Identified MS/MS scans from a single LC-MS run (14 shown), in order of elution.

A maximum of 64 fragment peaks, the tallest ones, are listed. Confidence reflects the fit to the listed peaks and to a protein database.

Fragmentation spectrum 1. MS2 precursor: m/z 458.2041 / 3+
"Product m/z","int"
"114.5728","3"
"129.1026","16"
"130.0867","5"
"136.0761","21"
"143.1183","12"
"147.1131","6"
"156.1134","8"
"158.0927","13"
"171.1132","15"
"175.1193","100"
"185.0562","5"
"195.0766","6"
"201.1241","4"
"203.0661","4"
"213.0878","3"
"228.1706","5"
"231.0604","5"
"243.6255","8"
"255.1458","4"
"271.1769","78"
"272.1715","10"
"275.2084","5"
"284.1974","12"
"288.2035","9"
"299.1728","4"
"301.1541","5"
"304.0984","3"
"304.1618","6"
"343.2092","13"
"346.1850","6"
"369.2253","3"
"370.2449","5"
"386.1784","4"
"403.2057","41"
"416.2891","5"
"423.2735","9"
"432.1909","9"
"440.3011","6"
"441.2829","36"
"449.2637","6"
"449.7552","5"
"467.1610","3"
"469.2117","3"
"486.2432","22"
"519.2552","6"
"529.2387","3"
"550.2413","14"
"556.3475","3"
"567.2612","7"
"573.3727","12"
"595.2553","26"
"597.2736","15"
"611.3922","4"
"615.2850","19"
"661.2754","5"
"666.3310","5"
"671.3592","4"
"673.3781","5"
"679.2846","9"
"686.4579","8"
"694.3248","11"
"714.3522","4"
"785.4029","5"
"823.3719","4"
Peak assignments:
| m/z | ion |
|---|---|
| 175.1193 | y1 |
| 346.1850 | y3 |
| 403.2057 | y4 |
| 550.2413 | y5 |
| 679.2846 | y6 |
| 301.1541 | b3 |
| 432.1909 | b4 |
| 595.2553 | b5 |
| 694.3248 | b6 |
| 823.3719 | b7 |
| 158.0927 | y1-NH3 |
| 386.1784 | y4-NH3 |
| 486.2432 | y5-CH4SO |
| 615.2850 | y6-CH4SO |
| 661.2754 | y6-H2O |
| 714.3522 | y7-CH4SO |
| 567.2612 | a5 |
| 666.3310 | a6 |
| 304.0984 | internal GDM |
| 467.1610 | internal GDMY |
| 136.0761 | immonium Y |
Putative peptide: KGDMYVEM(+15.99)GGNR
Reliability: confident, 99%
PTMs: oxidation on M8
Protein match: Carbon monoxide dehydrogenase/acetyl-CoA synthase subunit alpha (P27988)

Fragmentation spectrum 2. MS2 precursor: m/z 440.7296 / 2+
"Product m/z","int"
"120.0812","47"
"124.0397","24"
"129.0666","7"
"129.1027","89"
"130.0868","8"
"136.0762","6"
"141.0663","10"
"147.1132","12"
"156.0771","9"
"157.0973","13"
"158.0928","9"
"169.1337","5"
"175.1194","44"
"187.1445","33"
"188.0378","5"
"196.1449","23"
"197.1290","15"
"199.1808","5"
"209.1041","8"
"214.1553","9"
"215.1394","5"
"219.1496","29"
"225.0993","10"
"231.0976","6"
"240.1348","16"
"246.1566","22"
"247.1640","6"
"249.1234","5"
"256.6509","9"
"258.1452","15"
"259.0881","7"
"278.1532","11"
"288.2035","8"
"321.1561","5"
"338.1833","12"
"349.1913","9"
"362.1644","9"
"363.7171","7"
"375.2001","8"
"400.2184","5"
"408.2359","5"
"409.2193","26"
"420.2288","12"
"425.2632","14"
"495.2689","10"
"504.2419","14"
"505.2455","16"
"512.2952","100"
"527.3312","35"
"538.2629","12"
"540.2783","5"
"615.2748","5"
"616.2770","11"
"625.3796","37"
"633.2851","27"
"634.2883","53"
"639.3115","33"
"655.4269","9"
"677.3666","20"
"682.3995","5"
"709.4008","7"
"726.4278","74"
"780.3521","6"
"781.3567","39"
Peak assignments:
| m/z | ion |
|---|---|
| 175.1194 | y1 |
| 338.1833 | y2 |
| 409.2193 | y3 |
| 538.2629 | y4 |
| 639.3115 | y5 |
| 158.0928 | y1-NH3 |
| 321.1561 | y2-NH3 |
| 214.1553 | a2 |
| 136.0762 | immonium Y |
Putative peptide: QITEAYR
Reliability: fairly confident, 90%
PTMs: none
Probable co-eluting peptide: VFEEEAR/2 at m/z 440.21, with y2 246.1566, y3 375.2001, y4 504.2419, y5 633.2851, y6 780.3521

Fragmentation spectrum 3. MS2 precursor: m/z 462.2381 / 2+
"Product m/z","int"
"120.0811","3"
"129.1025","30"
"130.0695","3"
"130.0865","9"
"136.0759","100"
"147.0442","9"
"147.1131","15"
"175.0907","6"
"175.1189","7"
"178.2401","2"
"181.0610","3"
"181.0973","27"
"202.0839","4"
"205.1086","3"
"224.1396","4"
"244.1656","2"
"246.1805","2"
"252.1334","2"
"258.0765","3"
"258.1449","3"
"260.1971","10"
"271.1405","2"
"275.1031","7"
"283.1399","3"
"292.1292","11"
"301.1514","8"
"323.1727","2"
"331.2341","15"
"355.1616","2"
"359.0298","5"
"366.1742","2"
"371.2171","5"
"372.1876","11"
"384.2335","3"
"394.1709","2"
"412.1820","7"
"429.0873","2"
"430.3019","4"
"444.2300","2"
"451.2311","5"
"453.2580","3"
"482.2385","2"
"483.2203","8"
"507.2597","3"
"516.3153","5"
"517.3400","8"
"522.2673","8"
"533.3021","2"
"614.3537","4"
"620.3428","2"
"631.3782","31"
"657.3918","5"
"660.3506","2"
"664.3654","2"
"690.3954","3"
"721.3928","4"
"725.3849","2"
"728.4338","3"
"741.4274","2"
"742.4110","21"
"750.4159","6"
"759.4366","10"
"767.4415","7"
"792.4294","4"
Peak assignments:
| m/z | ion |
|---|---|
| 147.1131 | y1 |
| 246.1805 | y2 |
| 507.2597 | y4 |
| 620.3428 | y5 |
| 721.3928 | y6 |
| 792.4294 | y7 |
| 129.1025 | y1-H2O |
| 130.0865 | y1-NH3 |
| 657.3918 | y6-CH4SO |
| 728.4338 | y7-CH4SO |
| 175.0907 | a2 |
Putative peptide: MATIM(+15.99)NVK
Reliability: fairly confident, 90%
PTMs: oxidation on M5
Probable co-eluting peptide: YQNSVALK/2 at m/z 461.75, with y2 260.1971, b2 292.1292, y3 331.2341, y4 430.3019, y6 631.3782, y7 759.4366

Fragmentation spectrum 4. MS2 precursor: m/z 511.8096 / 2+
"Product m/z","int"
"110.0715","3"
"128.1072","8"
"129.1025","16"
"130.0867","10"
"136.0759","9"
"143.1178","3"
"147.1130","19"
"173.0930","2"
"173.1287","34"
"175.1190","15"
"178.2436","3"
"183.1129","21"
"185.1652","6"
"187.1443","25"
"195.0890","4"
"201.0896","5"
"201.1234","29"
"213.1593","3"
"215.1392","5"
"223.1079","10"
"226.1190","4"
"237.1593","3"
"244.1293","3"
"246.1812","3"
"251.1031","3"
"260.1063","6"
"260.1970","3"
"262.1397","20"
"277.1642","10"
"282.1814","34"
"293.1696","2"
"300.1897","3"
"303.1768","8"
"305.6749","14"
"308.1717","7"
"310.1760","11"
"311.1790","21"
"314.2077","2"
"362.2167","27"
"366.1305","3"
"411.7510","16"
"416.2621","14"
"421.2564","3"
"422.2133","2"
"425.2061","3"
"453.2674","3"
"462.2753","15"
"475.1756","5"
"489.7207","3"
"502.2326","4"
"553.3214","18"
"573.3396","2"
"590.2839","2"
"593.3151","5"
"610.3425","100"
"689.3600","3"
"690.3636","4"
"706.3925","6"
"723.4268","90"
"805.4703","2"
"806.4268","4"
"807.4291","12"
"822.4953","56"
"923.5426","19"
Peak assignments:
| m/z | ion |
|---|---|
| 175.1190 | y1 |
| 303.1768 | y2 |
| 416.2621 | y3 |
| 553.3214 | y4 |
| 277.1642 | y4++ |
| 610.3425 | y5 |
| 305.6749 | y5++ |
| 723.4268 | y6 |
| 362.2167 | y6++ |
| 822.4953 | y7 |
| 411.7510 | y7++ |
| 923.5426 | y8 |
| 462.2753 | y8++ |
| 201.1234 | b2 |
| 300.1897 | b3 |
| 593.3151 | y5-NH3 |
| 805.4703 | y7-NH3 |
| 453.2674 | y8-H2O++ |
| 183.1129 | b2-H2O |
| 282.1814 | b3-H2O |
| 173.1287 | a2 |
| 185.1652 | internal VL-CO |
| 195.0890 | internal GH |
| 213.1593 | internal VL |
| 308.1717 | internal LGH |
| 314.2077 | internal TVL |
| 421.2564 | internal LGHI |
| 110.0715 | immonium H |
Putative peptide: VTVLGHIQR
Reliability: confident, 99%
PTMs: none

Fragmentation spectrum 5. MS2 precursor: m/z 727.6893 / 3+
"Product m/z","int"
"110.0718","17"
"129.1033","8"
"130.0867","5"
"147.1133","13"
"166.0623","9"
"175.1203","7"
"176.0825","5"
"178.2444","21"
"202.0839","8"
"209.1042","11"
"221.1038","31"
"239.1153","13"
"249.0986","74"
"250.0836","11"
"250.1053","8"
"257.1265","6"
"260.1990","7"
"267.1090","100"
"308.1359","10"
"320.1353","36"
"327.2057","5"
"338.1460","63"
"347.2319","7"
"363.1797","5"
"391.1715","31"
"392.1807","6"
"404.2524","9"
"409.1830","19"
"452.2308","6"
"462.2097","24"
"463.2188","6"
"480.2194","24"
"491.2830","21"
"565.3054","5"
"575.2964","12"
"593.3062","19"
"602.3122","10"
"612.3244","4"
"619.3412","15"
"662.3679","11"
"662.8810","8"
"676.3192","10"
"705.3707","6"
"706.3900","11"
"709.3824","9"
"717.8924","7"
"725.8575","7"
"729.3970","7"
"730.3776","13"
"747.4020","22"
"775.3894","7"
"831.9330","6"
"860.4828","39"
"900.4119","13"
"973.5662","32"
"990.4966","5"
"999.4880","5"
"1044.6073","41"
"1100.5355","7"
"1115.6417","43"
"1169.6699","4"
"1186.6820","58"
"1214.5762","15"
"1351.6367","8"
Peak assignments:
| m/z | ion |
|---|---|
| 175.1203 | y1 |
| 612.3244 | y5 |
| 900.4119 | y7 |
| 999.4880 | y8 |
| 1100.5355 | y9 |
| 1214.5762 | y10 |
| 1351.6367 | y11 |
| 676.3192 | y11++ |
| 725.8575 | y12++ |
| 775.3894 | y13++ |
| 831.9330 | y14++ |
| 990.4966 | y17++ |
| 202.0839 | b2 |
| 110.0718 | immonium H |
Putative peptide: SNTDTLVVHNTVC(+57.02)QATHQR
Reliability: fairly confident, 90%
PTMs: carbamidomethylation on C13

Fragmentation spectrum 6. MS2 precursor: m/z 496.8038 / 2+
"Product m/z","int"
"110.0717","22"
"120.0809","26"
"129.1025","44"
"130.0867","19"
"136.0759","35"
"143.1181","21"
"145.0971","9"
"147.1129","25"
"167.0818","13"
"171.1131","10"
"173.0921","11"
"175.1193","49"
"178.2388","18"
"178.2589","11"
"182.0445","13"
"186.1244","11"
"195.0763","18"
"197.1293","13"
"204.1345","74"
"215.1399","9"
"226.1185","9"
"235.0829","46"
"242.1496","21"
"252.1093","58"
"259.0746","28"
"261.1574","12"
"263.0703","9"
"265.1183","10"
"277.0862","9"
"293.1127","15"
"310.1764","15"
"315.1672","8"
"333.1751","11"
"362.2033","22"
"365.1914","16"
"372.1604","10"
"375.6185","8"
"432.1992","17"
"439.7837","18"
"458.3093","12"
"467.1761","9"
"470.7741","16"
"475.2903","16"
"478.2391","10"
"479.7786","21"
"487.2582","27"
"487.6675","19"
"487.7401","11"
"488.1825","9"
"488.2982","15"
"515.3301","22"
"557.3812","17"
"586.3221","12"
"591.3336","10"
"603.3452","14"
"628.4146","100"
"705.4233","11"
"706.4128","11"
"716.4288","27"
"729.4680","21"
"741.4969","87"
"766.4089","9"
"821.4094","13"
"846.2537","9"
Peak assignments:
| m/z | ion |
|---|---|
| 175.1193 | y1 |
| 515.3301 | y4 |
| 628.4146 | y5 |
| 741.4969 | y6 |
| 439.7837 | y7++ |
| 252.1093 | b2 |
| 365.1914 | b3 |
| 235.0829 | b2-NH3 |
| 110.0717 | immonium H |
Putative peptide: NHILQVLR
Reliability: confident, 99%
PTMs: none
Protein match: PHP-like protein (Moth_1141, Q2RJD4)

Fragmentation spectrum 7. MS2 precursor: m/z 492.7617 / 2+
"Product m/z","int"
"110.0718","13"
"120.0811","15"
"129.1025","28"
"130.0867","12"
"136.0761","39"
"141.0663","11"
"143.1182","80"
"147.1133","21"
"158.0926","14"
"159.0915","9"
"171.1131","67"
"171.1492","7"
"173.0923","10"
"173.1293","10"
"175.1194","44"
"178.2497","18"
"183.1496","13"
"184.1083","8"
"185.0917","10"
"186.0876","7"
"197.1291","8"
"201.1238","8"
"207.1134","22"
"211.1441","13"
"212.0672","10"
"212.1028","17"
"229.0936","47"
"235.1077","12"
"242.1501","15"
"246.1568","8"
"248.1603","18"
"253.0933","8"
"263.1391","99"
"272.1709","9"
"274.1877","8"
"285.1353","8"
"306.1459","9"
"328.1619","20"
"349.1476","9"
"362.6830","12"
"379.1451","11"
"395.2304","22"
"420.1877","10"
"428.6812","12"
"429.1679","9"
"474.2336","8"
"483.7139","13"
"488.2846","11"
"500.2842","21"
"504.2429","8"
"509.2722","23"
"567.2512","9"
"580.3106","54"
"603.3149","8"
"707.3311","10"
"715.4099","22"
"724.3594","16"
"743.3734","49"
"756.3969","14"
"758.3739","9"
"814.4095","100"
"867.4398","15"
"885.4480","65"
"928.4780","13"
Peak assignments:
| m/z | ion |
|---|---|
| 147.1133 | y1 |
| 248.1603 | y2 |
| 395.2304 | y3 |
| 509.2722 | y4 |
| 580.3106 | y5 |
| 743.3734 | y6 |
| 814.4095 | y7 |
| 885.4480 | y8 |
| 171.1131 | b2 |
| 242.1501 | b3 |
| 129.1025 | y1-H2O |
| 130.0867 | y1-NH3 |
| 867.4398 | y8-H2O |
| 143.1182 | a2 |
| 158.0926 | internal AN-CO |
| 186.0876 | internal AN |
| 207.1134 | internal AY-CO |
| 235.1077 | internal AY |
| 306.1459 | internal AAY |
| 420.1877 | internal AYAN |
| 120.0811 | immonium F |
| 136.0761 | immonium Y |
Putative peptide: VAAYANFTK
Reliability: confident, 99%
PTMs: none
Protein match: Chromosomal replication initiator protein DnaA (dnaA, Q2RMJ7)

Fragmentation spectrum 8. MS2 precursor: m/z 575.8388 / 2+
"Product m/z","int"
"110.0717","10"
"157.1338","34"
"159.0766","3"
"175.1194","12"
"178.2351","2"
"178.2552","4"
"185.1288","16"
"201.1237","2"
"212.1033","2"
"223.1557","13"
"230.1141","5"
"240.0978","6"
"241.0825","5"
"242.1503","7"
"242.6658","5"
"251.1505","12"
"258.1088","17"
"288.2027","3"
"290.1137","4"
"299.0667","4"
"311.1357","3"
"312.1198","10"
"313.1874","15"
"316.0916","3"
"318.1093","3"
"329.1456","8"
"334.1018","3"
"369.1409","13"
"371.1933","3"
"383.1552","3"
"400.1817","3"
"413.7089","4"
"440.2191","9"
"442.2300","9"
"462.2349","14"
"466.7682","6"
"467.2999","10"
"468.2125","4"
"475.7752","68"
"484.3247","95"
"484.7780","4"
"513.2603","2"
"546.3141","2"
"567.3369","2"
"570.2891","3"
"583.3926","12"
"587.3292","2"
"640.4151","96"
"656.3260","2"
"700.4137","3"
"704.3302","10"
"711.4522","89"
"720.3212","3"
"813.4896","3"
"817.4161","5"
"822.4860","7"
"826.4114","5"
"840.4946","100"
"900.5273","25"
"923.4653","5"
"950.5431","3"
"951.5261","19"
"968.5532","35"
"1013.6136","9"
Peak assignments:
| m/z | ion |
|---|---|
| 175.1194 | y1 |
| 587.3292 | y5 |
| 700.4137 | y6 |
| 813.4896 | y7 |
| 900.5273 | y8 |
| 1013.6136 | y9 |
| 251.1505 | b2 |
| 223.1557 | a2 |
| 110.0717 | immonium H |
Putative peptide: HLSLLNIGQR
Reliability: fairly confident, 90%
PTMs: none

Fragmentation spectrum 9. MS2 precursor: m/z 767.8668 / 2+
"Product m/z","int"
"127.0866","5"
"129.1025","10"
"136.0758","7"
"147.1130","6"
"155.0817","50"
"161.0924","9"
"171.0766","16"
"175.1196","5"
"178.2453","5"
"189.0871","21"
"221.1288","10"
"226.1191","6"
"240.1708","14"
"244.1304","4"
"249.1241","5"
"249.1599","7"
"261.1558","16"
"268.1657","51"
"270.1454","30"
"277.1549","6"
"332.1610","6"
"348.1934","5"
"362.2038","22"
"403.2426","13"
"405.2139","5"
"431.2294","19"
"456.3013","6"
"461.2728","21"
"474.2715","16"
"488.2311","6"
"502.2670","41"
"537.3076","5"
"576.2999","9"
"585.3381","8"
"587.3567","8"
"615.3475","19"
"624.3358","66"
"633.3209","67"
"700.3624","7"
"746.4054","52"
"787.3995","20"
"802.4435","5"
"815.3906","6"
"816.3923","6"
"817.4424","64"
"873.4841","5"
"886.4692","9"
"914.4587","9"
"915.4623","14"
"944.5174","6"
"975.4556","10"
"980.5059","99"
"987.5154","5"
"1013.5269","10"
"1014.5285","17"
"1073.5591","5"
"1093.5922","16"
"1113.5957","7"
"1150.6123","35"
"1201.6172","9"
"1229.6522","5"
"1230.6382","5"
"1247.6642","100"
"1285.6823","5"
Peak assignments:
| m/z | ion |
|---|---|
| 175.1196 | y1 |
| 802.4435 | y8 |
| 873.4841 | y9 |
| 944.5174 | y10 |
| 1073.5591 | y11 |
| 1201.6172 | y13 |
Putative peptide: M(+15.99)WGAEAAGLGLETGR
Reliability: fairly confident, 90%
PTMs: oxidation on M1
Probable co-eluting peptide: TSVPGIYAIGDVTNK/2 at m/z 767.91, with y1 147.1130, b2 189.0871, y2 261.1558, y3 362.2038, y4 461.2728, y5 576.2999, y6 633.3209, y7 746.4054, y8 817.4424, y9 980.5059, y10 1093.5922, y11 1150.6123, y12 1247.6642

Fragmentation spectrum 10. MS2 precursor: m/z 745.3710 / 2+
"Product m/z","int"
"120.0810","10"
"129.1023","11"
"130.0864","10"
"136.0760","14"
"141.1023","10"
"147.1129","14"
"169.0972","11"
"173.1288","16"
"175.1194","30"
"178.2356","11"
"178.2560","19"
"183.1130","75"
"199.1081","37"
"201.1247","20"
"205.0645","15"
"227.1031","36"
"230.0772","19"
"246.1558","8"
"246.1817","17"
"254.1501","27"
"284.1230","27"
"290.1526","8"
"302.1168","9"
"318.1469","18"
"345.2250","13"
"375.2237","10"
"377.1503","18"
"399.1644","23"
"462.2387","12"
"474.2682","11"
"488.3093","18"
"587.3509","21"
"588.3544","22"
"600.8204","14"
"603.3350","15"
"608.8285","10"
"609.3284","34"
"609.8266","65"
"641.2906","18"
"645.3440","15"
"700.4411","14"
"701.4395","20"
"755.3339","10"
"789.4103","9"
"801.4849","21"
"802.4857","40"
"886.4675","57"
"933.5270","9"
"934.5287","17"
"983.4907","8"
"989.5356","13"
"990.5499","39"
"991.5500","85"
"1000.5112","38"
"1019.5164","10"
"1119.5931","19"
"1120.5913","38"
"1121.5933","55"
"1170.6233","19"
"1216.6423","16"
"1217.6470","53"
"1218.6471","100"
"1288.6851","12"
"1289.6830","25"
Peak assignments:
| m/z | ion |
|---|---|
| 147.1129 | y1 |
| 246.1817 | y2 |
| 375.2237 | y3 |
| 488.3093 | y4 |
| 603.3350 | y5 |
| 789.4103 | y6 |
| 886.4675 | y7 |
| 1000.5112 | y8 |
| 1170.6233 | y10 |
| 377.1503 | b4 |
| 129.1023 | y1-H2O |
| 130.0864 | y1-NH3 |
| 983.4907 | y8-NH3 |
| 302.1168 | b3-H2O |
Putative peptide: ATM(+15.99)GINPWDLEVK
Reliability: confident, 99%
PTMs: oxidation on M3
Probable co-eluting peptide: VTAPEGMTILEVAR/2 at m/z 743.90, with y1 175.1194, b2 201.1247, y2 246.1558, y3 345.2250, y4 474.2682, y5 587.3509, y6 700.4411, y7 801.4849

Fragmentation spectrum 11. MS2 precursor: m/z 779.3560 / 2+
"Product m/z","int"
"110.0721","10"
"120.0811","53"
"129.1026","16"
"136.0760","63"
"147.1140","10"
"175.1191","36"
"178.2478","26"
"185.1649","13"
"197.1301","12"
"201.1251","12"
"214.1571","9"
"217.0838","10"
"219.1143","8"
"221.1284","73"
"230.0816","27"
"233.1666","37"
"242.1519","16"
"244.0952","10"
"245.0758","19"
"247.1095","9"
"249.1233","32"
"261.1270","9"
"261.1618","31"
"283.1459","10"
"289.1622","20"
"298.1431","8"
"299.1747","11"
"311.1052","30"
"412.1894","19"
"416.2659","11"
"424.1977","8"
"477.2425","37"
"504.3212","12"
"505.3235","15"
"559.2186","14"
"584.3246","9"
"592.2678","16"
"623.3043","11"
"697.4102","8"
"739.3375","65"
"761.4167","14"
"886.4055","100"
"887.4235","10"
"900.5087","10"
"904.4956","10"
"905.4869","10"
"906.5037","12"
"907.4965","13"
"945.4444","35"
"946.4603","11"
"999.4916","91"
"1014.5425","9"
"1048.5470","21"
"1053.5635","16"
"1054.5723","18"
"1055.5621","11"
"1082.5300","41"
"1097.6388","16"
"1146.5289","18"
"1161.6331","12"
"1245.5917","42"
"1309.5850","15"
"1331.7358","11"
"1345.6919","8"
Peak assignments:
| m/z | ion |
|---|---|
| 175.1191 | y1 |
| 477.2425 | y4 |
| 592.2678 | y5 |
| 739.3375 | y6 |
| 886.4055 | y7 |
| 999.4916 | y8 |
| 1146.5289 | y9 |
| 1309.5850 | y10 |
| 249.1233 | b2 |
| 412.1894 | b3 |
| 559.2186 | b4 |
| 1082.5300 | y9-CH4SO |
| 1245.5917 | y10-CH4SO |
| 221.1284 | a2 |
| 233.1666 | internal LF-CO |
| 261.1270 | internal M(+15.99)L |
| 261.1618 | internal LF |
| 311.1052 | internal YM(+15.99) |
| 120.0811 | immonium F |
| 136.0760 | immonium Y |
Putative peptide: TFYM(+15.99)LFFDNSTR
Reliability: confident, 99%
PTMs: oxidation on M4
Protein match: Ornithine carbamoyltransferase (Moth_1996, Q2RGZ7)
Probable co-eluting peptide: QVGLLGSTSEWLLR/2 at m/z 779.93, with y7 904.4956, y9 1048.5470, y10 1161.6331, y12 1331.7358

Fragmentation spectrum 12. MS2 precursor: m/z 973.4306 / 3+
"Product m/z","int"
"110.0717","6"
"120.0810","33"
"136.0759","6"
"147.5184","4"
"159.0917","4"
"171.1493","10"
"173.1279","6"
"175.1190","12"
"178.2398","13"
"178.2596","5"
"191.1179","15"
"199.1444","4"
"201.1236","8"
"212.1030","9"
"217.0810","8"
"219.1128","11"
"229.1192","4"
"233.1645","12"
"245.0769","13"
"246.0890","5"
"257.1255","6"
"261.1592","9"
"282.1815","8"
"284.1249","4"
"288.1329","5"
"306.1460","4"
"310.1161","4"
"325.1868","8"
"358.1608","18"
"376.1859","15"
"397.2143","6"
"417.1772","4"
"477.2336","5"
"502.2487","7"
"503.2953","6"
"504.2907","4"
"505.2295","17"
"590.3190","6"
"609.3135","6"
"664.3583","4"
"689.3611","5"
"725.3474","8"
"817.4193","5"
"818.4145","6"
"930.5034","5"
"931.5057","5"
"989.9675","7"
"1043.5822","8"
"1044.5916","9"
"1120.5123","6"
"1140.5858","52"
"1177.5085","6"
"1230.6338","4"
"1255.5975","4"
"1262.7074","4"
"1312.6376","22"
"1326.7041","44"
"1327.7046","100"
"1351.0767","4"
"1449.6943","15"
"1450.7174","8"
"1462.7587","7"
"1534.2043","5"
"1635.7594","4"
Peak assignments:
| m/z | ion |
|---|---|
| 175.1190 | y1 |
| 609.3135 | y4 |
| 1140.5858 | y9 |
| 1255.5975 | y10 |
| 1312.6376 | y11 |
| 1449.6943 | y12 |
| 725.3474 | y12++ |
| 1635.7594 | y13 |
| 989.9675 | y17++ |
| 219.1128 | b2 |
| 306.1460 | b3 |
| 288.1329 | b3-H2O |
| 417.1772 | b4-H2O |
| 191.1179 | a2 |
| 284.1249 | internal DPA |
| 310.1161 | internal HGD |
| 110.0717 | immonium H |
| 120.0810 | immonium F |
| 136.0759 | immonium Y |
| 159.0917 | immonium W |
Putative peptide: FASEMNMEGTNAWHGDPATYVTWFR
Reliability: fairly confident, 90%
PTMs: none
Protein match: Copper amine oxidase-like protein (Moth_2073, Q2RGS1)
Probable co-eluting peptide: FLDEIPADLIQGEGTGLR/2 at m/z 972.51, with b2 261.1592, b3 376.1859, y5 503.2953, b4 505.2295, y7 689.3611, y8 817.4193, y9 930.5034, y10 1043.5822, y13 1326.7041

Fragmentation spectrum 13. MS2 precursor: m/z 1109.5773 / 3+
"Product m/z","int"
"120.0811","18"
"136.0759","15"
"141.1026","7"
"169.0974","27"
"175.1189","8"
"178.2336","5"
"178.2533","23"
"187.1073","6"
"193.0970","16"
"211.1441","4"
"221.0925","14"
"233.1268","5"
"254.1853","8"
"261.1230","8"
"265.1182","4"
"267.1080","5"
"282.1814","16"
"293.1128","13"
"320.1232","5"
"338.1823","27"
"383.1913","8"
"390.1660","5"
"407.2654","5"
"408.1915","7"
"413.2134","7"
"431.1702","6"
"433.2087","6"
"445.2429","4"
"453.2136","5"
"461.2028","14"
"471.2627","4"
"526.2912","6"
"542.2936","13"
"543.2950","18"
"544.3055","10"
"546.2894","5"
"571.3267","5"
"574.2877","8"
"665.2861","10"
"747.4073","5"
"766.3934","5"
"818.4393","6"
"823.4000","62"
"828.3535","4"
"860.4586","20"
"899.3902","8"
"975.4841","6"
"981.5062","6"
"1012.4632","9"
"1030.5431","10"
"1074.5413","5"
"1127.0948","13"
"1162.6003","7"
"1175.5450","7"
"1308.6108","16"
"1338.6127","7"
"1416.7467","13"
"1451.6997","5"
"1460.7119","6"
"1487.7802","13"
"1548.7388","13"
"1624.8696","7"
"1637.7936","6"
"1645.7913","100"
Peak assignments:
| m/z | ion |
|---|---|
| 175.1189 | y1 |
| 860.4586 | y9 |
| 975.4841 | y10 |
| 1416.7467 | y15 |
| 1487.7802 | y16 |
| 1162.6003 | y24++ |
| 320.1232 | b3 |
| 433.2087 | b4 |
| 1074.5413 | b11 |
| 1127.0948 | b23++ |
| 120.0811 | immonium F |
Putative peptide: GDFITGLEAVAPGVEVFHAGTALVDGQVVTSGGR
Reliability: fairly confident, 90%
PTMs: none
Protein match: Phosphoribosylamine--glycine ligase (purD, Q2RGV0)

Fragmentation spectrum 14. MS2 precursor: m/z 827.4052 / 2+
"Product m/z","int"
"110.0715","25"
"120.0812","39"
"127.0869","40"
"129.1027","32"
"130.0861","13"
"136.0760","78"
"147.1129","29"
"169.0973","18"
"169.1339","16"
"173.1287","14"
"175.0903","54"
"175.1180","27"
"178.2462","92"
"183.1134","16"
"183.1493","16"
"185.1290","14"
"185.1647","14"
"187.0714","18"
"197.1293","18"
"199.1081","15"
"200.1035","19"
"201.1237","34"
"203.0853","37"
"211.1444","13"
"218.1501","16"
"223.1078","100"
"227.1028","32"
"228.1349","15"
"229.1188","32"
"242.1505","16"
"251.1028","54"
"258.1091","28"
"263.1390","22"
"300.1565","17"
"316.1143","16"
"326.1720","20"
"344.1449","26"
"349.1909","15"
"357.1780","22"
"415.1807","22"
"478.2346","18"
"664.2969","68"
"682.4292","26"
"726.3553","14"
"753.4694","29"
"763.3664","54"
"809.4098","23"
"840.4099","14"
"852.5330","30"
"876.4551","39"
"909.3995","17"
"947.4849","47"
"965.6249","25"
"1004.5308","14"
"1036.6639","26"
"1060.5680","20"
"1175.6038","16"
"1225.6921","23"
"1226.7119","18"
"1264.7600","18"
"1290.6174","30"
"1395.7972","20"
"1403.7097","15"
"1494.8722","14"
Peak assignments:
| m/z | ion |
|---|---|
| 147.1129 | y1 |
| 218.1501 | y2 |
| 349.1909 | y3 |
| 478.2346 | y4 |
| 664.2969 | y6 |
| 763.3664 | y7 |
| 876.4551 | y8 |
| 947.4849 | y9 |
| 1060.5680 | y10 |
| 1175.6038 | y11 |
| 1290.6174 | y12 |
| 1403.7097 | y13 |
| 251.1028 | b2 |
| 129.1027 | y1-H2O |
| 130.0861 | y1-NH3 |
| 201.1237 | y2-NH3 |
| 223.1078 | a2 |
| 300.1565 | internal DLA |
| 316.1143 | internal GEE |
| 344.1449 | internal LDD |
| 415.1807 | internal DDLA |
| 136.0760 | immonium Y |
Putative peptide: SYLDDLALVGEEMAK
Reliability: confident, 99%
PTMs: none

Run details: Sample: Moorella thermoacetica ATCC 39073. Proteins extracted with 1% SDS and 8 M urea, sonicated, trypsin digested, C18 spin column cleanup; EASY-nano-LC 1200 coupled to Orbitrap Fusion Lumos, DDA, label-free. Sample conditions: strain: ATCC 39073. Digestion was done with trypsin. Mass spectrometer Orbitrap Fusion Lumos, fragmentation HCD.